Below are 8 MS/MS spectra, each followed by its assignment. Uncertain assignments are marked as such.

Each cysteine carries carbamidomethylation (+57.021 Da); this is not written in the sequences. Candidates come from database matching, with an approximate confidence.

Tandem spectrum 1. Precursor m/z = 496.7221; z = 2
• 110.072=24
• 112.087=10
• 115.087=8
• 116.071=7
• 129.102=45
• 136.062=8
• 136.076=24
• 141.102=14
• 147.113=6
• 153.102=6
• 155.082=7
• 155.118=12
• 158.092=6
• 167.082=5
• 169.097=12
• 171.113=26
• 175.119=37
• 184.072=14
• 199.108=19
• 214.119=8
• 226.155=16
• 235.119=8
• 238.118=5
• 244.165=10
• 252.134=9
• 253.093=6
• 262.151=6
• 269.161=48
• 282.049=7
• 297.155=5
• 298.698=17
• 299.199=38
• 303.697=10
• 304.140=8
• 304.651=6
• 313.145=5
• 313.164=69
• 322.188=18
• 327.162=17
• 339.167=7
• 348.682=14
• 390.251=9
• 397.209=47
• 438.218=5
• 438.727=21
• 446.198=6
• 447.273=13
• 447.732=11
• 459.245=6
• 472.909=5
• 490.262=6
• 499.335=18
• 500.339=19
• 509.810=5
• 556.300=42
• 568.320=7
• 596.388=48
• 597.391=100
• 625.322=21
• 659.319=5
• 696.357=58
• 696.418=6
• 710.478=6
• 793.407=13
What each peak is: 110.072 imm(H), 112.087 imm(R-17), 158.092 y1-17, 171.113 a2, 175.119 y1, 199.108 b2, 252.134 b3-18, 313.164 y5-98(2+), 322.188 y2, 348.682 y6-98(2+), 397.209 y7-98(2+), 446.198 y7(2+), 447.732 precursor-98(2+), 625.322 y5-98, 696.357 y6-98, 793.407 y7-98
Hits:
- TPAHPS(+79.97)FR (0.50)
- TAPHPS(+79.97)FR (0.25)
- something unlisted (0.25)

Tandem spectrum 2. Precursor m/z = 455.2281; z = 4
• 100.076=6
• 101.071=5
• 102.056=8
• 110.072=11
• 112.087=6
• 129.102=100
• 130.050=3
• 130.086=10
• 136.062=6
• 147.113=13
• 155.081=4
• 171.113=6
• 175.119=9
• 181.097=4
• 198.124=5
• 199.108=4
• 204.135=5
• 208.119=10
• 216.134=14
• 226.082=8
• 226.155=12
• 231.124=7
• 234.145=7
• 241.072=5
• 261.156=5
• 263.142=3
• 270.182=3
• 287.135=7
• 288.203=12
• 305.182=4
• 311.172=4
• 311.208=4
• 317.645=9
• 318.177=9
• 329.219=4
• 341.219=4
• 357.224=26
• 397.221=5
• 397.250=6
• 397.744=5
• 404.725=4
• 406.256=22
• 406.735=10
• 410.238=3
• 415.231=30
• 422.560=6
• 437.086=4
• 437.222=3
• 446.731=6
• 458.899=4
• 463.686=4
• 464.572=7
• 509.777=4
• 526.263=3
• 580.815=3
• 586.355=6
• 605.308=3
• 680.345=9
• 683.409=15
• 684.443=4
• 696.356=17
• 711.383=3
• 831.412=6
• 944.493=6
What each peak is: 101.071 imm(Q), 102.056 imm(E), 110.072 imm(H), 129.102 y1-18, 130.086 y1-17, 147.113 y1, 198.124 b2-18, 199.108 b2-17, 204.135 y2, 208.119 y5(2+), 216.134 b2, 261.156 y3, 311.208 b3-18, 318.177 y4, 329.219 b3, 404.725 y8(2+), 415.231 y5, 509.777 y10-17(2+), 526.263 y6-17, 680.345 y7, 696.356 y14-98(2+)
Hits:
- SKIGST(+79.97)ENLKHQPGGGK (0.55)
- SKIGS(+79.97)TENLKHQPGGGK (0.45)
Protein match: Microtubule-associated protein tau (MAPT, P10636)
Location: 575-591
Species: Homo sapiens

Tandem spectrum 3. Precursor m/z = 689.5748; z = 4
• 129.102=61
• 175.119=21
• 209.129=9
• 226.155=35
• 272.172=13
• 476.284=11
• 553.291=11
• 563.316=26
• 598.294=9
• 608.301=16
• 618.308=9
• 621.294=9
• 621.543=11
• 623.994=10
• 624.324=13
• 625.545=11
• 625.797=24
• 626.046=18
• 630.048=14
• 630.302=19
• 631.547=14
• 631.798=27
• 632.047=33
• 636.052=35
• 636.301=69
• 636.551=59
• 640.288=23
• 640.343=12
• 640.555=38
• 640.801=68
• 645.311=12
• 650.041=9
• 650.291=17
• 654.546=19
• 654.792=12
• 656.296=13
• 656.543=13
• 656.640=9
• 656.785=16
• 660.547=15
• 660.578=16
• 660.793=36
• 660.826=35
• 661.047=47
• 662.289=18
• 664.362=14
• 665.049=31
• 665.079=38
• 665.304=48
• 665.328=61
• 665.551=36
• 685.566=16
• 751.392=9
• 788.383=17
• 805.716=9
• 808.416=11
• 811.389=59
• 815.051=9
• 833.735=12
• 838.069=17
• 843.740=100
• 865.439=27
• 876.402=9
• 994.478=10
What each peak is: none
Hits: unknown

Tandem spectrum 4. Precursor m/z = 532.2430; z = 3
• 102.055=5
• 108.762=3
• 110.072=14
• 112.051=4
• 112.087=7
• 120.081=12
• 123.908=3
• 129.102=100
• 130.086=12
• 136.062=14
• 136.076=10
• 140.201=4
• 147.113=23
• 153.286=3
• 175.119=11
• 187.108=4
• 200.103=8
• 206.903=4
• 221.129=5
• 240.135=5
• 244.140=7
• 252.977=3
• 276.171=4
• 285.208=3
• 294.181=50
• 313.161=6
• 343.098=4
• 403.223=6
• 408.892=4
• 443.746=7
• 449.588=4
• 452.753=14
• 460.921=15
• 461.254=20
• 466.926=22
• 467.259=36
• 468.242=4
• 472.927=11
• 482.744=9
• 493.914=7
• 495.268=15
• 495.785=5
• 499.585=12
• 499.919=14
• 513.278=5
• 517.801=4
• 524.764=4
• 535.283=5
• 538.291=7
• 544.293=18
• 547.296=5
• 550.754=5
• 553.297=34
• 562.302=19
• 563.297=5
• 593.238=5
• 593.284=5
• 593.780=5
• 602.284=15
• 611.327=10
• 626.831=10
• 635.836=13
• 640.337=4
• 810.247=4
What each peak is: 112.087 imm(R-17), 120.081 imm(F), 129.102 y1-18, 130.086 y1-17, 147.113 y1, 244.140 b2, 276.171 y2-18, 294.181 y2, 313.161 b3-98, 443.746 y8-18(2+), 452.753 y8(2+), 499.585 precursor-98(3+), 499.919 precursor-98(3+)+i, 593.238 b5-98, 602.284 b11-98(2+), 611.327 internal PGRGKD
Hits:
- RSS(+79.97)LS(+79.97)PGRGKDFK (0.85)
- RS(+79.97)SLS(+79.97)PGRGKDFK (0.15)
Mass error: +0.4 ppm
Protein match: Probable ATP-dependent RNA helicase DDX23 (DDX23, Q9BUQ8)
Location: 105-117
Species: Homo sapiens

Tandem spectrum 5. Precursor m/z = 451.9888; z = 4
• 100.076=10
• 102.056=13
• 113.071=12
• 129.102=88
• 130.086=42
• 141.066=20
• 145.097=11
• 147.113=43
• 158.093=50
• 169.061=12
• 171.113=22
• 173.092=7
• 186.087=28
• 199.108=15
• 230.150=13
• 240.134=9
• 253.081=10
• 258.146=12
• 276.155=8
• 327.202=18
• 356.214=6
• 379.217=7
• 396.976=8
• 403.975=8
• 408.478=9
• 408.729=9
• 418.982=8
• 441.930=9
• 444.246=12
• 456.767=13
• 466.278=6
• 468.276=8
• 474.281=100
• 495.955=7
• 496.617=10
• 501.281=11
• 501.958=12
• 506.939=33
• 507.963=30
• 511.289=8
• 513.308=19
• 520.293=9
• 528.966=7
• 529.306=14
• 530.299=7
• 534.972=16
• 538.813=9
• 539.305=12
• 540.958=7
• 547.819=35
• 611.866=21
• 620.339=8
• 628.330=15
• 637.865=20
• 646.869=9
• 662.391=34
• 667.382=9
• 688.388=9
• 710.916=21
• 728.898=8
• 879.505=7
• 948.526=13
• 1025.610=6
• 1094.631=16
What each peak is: 102.056 imm(E), 129.102 y1-18, 130.086 y1-17, 147.113 y1, 158.093 a2, 169.061 b2-17, 186.087 b2, 258.146 y2-18, 276.155 y2, 327.202 internal PTK, 444.246 y4, 456.767 y8(2+), 506.939 y13(3+), 513.308 y9(2+), 547.819 y10-98(2+), 611.866 y11-98(2+), 628.330 y6, 662.391 y12-98(2+), 710.916 y13-98(2+), 1025.610 y9, 1094.631 y10-98
Hits:
- NATPTKS(+79.97)IKRPSPAEK (0.98)
Mass error: +0.9 ppm
Protein match: Echinoderm microtubule-associated protein-like 4 (EML4, Q9HC35)
Location: 165-180
Species: Homo sapiens

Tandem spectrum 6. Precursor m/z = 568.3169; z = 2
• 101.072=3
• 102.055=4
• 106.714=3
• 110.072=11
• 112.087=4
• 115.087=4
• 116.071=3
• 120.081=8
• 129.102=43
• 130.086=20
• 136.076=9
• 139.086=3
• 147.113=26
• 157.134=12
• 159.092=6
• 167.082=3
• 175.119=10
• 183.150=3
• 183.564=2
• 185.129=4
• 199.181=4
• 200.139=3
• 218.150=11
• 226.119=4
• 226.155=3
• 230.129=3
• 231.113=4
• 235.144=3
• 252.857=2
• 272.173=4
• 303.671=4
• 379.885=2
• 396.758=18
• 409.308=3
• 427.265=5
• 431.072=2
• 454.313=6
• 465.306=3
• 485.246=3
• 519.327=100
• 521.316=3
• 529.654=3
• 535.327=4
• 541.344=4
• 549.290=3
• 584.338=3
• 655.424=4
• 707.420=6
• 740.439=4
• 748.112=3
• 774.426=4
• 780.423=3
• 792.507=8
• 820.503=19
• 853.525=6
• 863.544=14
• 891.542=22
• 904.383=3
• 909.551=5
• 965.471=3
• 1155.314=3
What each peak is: 112.087 imm(R-17), 129.102 y1-18, 130.086 y1-17, 147.113 y1, 157.134 a2, 185.129 b2, 200.139 y2-18, 218.150 y2, 427.265 y8-98(2+), 454.313 b4, 519.327 precursor-98(2+), 541.344 b5, 584.338 y6-98, 707.420 b7-98, 740.439 y7-98, 820.503 b8-98, 853.525 y8-98, 891.542 b9-98
Hits:
- ALIRSPS(+79.97)LAK (0.80)
- ALIRS(+79.97)PSLAK (0.15)
Protein match: Low density lipoprotein receptor adapter protein 1 (LDLRAP1, Q5SW96)
Location: 10-19
Species: Homo sapiens

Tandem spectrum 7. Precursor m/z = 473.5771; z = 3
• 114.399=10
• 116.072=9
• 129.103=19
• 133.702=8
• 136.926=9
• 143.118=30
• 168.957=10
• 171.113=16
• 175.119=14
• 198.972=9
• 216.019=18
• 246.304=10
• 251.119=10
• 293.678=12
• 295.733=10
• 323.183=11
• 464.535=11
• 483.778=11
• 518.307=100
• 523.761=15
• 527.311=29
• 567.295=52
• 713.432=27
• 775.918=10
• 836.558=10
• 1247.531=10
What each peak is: none
Hits: unknown

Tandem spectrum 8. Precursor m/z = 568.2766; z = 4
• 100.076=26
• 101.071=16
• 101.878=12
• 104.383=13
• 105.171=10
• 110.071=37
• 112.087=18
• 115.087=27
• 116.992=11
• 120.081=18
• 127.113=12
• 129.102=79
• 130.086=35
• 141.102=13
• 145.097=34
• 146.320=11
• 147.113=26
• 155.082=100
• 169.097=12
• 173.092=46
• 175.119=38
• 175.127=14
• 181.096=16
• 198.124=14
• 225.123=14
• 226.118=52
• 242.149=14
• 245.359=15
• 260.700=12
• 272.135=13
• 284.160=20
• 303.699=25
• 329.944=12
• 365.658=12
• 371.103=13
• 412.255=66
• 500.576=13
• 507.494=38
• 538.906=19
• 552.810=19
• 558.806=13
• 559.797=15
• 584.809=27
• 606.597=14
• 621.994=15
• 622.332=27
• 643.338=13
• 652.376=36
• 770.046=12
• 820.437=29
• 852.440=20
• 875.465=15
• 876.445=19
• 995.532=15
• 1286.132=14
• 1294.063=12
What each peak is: none
Hits: not identified

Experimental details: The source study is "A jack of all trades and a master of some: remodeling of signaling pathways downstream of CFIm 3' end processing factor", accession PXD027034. The specimen is from Homo sapiens. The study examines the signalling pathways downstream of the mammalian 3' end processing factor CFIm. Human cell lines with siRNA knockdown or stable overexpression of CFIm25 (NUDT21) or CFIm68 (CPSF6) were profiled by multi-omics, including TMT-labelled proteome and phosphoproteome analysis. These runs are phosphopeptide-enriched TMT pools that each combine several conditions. Data were collected on Q Exactive HF.